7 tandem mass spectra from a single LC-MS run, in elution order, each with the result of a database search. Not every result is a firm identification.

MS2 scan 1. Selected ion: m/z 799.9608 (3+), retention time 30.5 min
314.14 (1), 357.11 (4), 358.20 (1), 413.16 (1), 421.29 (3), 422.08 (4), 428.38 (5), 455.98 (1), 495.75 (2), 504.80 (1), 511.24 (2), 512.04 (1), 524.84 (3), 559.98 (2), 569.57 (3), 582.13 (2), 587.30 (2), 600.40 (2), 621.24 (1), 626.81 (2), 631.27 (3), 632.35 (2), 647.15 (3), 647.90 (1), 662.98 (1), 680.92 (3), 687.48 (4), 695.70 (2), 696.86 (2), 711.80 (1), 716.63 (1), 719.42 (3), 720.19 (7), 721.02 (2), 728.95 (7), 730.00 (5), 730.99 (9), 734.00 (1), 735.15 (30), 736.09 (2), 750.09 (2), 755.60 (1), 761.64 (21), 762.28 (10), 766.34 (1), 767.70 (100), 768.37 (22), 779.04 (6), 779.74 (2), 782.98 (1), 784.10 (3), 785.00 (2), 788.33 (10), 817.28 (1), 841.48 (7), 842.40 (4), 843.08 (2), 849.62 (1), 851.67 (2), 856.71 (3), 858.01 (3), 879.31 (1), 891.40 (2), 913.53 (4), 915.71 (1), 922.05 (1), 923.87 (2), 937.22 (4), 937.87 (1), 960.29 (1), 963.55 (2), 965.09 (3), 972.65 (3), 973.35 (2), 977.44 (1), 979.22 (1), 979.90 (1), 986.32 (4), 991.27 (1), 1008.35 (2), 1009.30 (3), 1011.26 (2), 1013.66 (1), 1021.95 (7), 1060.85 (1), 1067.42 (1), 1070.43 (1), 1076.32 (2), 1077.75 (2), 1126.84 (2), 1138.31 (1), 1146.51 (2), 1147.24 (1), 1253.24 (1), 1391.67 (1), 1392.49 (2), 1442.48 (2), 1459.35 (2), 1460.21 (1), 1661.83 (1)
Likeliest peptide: S[+79.9663]GSEDEM[+15.9949]KDADES[+79.9663]PGSGDAPLK (leaning); alternatively SGS[+79.9663]EDEM[+15.9949]KDADES[+79.9663]PGSGDAPLK (doubtful)
These differ only in where the modification sits.
Protein's organism: Mus musculus
What each peak is, taking the likeliest candidate: 767.70 [prec-H3PO4(3+)], 735.15 [y_15-H3PO4(2+)], 841.48 [y_9], 720.19 [y_14(2+)], 779.04 [b_14-H3PO4(2+)], 428.38 [y_4], 842.40 [y_9 13C], 937.22 [b_18-H3PO4(2+)], 357.11 [y_3], 687.48 [y_7], 972.65 [b_19-H3PO4(2+)], 524.84 [b_10-H3PO4(2+)], 631.27 [b_11(2+)], 647.15 [b_12-H3PO4(2+)], 784.10 [y_15(2+)], 421.29 [y_9(2+)], 569.57 [y_11(2+)], 1008.35 [y_10], 600.40 [y_6], 1077.75 [b_21-H3PO4(2+)], 587.30 [b_6-H3PO4], 358.20 [y_3 13C]

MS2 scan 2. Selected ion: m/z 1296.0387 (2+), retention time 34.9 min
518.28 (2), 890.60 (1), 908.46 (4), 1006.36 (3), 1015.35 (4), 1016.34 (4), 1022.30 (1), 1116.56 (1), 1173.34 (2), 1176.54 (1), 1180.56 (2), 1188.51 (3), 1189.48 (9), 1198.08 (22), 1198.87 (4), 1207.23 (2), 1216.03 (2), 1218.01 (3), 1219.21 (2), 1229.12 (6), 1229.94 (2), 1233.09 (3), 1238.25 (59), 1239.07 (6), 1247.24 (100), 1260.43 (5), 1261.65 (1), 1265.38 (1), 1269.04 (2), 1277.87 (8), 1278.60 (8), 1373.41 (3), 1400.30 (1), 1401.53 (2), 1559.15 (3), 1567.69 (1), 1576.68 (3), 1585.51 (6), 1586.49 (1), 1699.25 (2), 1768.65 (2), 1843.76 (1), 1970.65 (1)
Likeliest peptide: S[+79.9663]RSLSNS[+79.9663]NPDISGTPTSPDDEVR (doubtful); alternatively SRS[+79.9663]LSNS[+79.9663]NPDISGTPTSPDDEVR (doubtful); alternatively SRSLS[+79.9663]NS[+79.9663]NPDISGTPTSPDDEVR (doubtful); alternatively S[+79.9663]RS[+79.9663]LSNSNPDISGTPTSPDDEVR (doubtful)
These differ only in where the modification sits.
What each peak is, taking the likeliest candidate: 1247.24 [prec-H3PO4(2+)], 1585.51 [y_15], 1260.43 [y_12], 1015.35 [y_9], 908.46 [b_8-H3PO4], 1373.41 [y_13], 1006.36 [b_8], 1576.68 [b_14], 518.28 [y_4], 1401.53 [b_12-NH3], 1768.65 [y_17-H3PO4], 1586.49 [y_15 13C]

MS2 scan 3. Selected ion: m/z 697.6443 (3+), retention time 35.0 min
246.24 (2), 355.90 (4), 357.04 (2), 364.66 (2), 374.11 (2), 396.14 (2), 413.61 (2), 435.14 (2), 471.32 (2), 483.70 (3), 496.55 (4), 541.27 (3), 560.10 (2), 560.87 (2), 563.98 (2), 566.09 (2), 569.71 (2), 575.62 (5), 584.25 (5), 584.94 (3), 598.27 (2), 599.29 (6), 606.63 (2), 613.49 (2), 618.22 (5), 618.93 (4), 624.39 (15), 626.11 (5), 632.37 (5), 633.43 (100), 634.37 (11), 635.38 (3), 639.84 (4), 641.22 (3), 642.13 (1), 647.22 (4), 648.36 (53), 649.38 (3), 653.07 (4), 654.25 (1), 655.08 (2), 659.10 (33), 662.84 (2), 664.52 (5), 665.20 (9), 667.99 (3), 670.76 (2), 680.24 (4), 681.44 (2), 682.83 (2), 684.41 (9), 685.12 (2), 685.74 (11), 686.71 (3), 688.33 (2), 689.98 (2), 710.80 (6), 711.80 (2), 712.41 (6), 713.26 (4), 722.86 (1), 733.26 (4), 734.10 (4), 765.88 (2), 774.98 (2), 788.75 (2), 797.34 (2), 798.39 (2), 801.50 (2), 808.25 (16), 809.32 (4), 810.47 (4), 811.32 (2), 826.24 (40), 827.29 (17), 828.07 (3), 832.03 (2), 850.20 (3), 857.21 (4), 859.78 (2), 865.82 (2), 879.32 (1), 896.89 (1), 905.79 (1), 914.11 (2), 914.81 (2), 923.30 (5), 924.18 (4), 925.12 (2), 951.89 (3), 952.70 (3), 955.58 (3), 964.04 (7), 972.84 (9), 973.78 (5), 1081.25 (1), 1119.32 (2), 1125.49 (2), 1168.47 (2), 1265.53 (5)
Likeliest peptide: S[+79.9663]RSSQSLPSDSS[+79.9663]PQLQVK (doubtful); alternatively SRS[+79.9663]SQSLPSDSS[+79.9663]PQLQVK (doubtful); alternatively SRSS[+79.9663]QSLPSDSS[+79.9663]PQLQVK (doubtful)
These differ only in where the modification sits.
Protein's organism: Mus musculus
What each peak is, taking the likeliest candidate: 633.43 [y_11(2+)], 826.24 [b_7], 827.29 [b_7 13C], 808.25 [b_7-H2O], 624.39 [y_11-H2O(2+)], 972.84 [b_17(2+)], 684.41 [y_13-H3PO4(2+)], 665.20 [prec-H3PO4(3+)], 712.41 [y_6], 626.11 [b_5], 584.25 [y_11-H3PO4(2+)], 1265.53 [y_11], 810.47 [b_15-H3PO4(2+)], 733.26 [y_13(2+)], 541.27 [y_9(2+)], 483.70 [y_8(2+)], 1125.49 [b_10], 797.34 [y_14(2+)], 1168.47 [y_10]

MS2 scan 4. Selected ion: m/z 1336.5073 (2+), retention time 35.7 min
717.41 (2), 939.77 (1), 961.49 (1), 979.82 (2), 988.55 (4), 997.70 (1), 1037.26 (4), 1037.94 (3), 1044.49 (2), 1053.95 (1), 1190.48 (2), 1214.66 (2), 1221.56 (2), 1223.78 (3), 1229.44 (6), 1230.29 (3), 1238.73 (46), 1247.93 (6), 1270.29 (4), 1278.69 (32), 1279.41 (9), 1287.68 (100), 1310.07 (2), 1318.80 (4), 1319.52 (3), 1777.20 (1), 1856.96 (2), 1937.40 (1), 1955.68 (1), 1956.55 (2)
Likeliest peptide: [-17.0265]-QNGSNDS[+79.9663]DRYS[+79.9663]DNDEDSKIELK (doubtful); alternatively [-17.0265]-QNGSNDSDRY[+79.9663]S[+79.9663]DNDEDSKIELK (doubtful); alternatively [-17.0265]-QNGS[+79.9663]NDSDRYS[+79.9663]DNDEDSKIELK (doubtful); alternatively [-17.0265]-QNGS[+79.9663]NDS[+79.9663]DRYSDNDEDSKIELK (doubtful)
These differ only in where the modification sits.
What each peak is, taking the likeliest candidate: 1287.68 [prec-H3PO4(2+)], 1037.26 [b_9], 988.55 [y_16-H3PO4(2+)], 1223.78 [y_20(2+)], 717.41 [y_6], 1190.48 [y_10], 961.49 [y_8]

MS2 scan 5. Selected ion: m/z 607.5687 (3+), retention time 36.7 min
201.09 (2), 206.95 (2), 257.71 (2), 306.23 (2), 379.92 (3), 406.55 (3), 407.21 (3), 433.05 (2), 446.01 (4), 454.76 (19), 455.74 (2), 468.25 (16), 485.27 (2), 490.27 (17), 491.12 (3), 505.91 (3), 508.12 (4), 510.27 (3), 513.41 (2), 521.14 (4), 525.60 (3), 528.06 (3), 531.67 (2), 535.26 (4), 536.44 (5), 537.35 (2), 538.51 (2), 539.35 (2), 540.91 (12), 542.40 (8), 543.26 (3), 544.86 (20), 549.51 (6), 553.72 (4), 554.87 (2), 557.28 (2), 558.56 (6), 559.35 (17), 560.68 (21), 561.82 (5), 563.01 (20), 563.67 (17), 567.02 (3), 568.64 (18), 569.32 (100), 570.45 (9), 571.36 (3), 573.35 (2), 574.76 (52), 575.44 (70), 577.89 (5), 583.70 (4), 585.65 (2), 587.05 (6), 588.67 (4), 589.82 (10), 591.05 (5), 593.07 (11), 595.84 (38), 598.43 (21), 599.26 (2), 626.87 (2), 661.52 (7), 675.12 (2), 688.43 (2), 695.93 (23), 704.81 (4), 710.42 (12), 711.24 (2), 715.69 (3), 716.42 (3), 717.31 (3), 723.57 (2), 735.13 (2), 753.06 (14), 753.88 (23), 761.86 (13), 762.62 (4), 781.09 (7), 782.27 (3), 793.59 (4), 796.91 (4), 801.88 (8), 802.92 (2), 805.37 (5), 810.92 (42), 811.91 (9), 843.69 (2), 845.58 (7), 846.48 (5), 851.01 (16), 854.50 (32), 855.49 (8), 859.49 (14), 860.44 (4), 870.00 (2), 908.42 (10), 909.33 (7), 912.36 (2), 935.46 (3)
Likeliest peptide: LSNSS[+79.9663]LC[+57.0215]S[+79.9663]IEEEHR (fairly confident); alternatively LSNS[+79.9663]SLC[+57.0215]S[+79.9663]IEEEHR (doubtful)
These differ only in where the modification sits.
Mass error: -0.4 ppm
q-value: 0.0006
Protein's organism: Mus musculus
What each peak is, taking the likeliest candidate: 569.32 [b_5], 574.76 [prec-H3PO4(3+)], 810.92 [y_12(2+)], 854.50 [y_13(2+)], 753.88 [y_11(2+)], 490.27 [y_7(2+)], 761.86 [y_12-H3PO4(2+)], 710.42 [y_10(2+)], 801.88 [y_12-H2O(2+)], 201.09 [b_2]

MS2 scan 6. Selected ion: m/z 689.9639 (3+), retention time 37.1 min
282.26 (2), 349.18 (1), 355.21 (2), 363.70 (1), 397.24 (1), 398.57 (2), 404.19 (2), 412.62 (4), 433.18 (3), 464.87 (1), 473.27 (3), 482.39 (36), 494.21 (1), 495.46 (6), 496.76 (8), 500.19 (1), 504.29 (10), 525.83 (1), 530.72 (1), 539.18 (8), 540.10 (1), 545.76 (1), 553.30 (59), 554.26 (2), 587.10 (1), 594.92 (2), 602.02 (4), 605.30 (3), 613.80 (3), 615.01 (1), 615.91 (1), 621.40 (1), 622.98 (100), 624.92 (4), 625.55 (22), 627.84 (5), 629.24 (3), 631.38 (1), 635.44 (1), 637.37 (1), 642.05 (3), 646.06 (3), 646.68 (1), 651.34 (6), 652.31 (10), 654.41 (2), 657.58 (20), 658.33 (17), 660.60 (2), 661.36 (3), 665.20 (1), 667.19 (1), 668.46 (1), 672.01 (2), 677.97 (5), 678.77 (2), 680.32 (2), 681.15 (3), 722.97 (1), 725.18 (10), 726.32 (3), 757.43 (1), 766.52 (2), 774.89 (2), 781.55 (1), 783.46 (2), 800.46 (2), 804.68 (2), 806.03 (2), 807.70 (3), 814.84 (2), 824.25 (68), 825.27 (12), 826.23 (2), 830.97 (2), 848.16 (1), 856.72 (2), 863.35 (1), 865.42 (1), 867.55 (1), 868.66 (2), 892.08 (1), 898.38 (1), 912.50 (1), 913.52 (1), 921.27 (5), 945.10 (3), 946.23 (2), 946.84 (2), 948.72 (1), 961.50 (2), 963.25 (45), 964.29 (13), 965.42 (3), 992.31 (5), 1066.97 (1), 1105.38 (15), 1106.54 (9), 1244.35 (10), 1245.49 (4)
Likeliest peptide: RS[+79.9663]SDQAVPAIPTSNS[+79.9663]YSK (tentative); alternatively RSS[+79.9663]DQAVPAIPTSNS[+79.9663]YSK (doubtful); alternatively RS[+79.9663]SDQAVPAIPTSNSYS[+79.9663]K (doubtful); alternatively RS[+79.9663]SDQAVPAIPTS[+79.9663]NSYSK (doubtful)
These differ only in where the modification sits.
Protein's organism: Mus musculus
What each peak is, taking the likeliest candidate: 622.98 [y_11(2+)], 824.25 [b_7], 553.30 [b_10(2+)], 963.25 [y_8], 482.39 [y_8(2+)], 657.58 [prec-H3PO4(3+)], 1105.38 [b_10], 964.29 [y_8 13C], 825.27 [b_7 13C], 652.31 [b_12(2+)], 504.29 [b_10-H3PO4(2+)], 725.18 [b_6], 1244.35 [y_11], 1106.54 [b_10 13C], 539.18 [y_9(2+)], 496.76 [b_9(2+)], 992.31 [b_9], 921.27 [b_8], 433.18 [y_8-H3PO4(2+)], 613.80 [y_11-H2O(2+)]

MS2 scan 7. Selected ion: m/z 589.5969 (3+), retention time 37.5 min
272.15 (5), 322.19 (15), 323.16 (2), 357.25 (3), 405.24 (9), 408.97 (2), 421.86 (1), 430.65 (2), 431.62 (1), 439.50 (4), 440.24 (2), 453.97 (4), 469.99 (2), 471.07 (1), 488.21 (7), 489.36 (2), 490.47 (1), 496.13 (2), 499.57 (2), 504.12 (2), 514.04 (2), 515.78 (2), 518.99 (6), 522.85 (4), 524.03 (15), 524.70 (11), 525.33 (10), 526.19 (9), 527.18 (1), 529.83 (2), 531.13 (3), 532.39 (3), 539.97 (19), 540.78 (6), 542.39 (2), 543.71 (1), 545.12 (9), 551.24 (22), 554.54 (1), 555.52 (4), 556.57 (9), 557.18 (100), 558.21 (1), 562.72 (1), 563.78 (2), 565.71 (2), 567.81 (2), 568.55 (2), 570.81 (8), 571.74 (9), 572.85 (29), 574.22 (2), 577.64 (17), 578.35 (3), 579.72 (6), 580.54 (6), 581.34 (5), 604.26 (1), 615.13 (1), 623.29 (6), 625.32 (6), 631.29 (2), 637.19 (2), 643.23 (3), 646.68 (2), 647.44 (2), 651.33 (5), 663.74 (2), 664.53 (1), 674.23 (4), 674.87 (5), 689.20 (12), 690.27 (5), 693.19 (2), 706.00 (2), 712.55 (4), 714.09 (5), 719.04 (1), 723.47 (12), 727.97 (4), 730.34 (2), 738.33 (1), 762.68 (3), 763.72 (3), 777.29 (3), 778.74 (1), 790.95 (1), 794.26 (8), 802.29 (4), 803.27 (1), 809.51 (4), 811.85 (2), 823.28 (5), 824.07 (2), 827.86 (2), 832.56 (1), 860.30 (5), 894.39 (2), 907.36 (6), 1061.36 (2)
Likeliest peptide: LTKS[+79.9663]LPAS[+79.9663]PSTSDFR (fairly confident); alternatively LT[+79.9663]KSLPAS[+79.9663]PSTSDFR (doubtful)
These differ only in where the modification sits.
Mass error: -0.0 ppm
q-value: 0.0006
Protein's organism: Mus musculus
What each peak is, taking the likeliest candidate: 557.18 [prec-H3PO4(3+)], 572.85 [y_10(2+)], 322.19 [y_2], 723.47 [b_13(2+)], 524.70 [y_9(2+)], 525.33 [b_5-H3PO4], 571.74 [b_10(2+)], 405.24 [y_7(2+)], 623.29 [b_5], 625.32 [y_5], 727.97 [y_13-H3PO4(2+)], 674.23 [b_13-H3PO4(2+)], 522.85 [b_10-H3PO4(2+)], 809.51 [y_7], 430.65 [b_8-H3PO4(2+)]

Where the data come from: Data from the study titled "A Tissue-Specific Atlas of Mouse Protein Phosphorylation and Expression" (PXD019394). The material is from Mus musculus. Enzyme: trypsin. The spectra come from LTQ Orbitrap, and fragmentation was by CID. Fragment tolerance: 0.5 m/z.